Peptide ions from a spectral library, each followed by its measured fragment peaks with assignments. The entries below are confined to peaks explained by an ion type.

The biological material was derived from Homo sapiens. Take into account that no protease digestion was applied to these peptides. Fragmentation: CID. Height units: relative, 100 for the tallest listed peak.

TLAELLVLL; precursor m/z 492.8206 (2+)
-----
245.19:38.6 (y(2))
344.25:63.3 (y(3))
415.22:5.9 (b(4))
457.34:11.1 (y(4))
528.31:13.0 (b(5))
570.42:8.4 (y(5))
623.38:9.4 (b(6)-H2O)
641.39:100.0 (b(6))
722.44:9.7 (b(7)-H2O)
740.46:88.0 (b(7))
835.53:11.5 (b(8)-H2O)
853.54:74.4 (b(8))
-----
Confidence: almost certain, 99%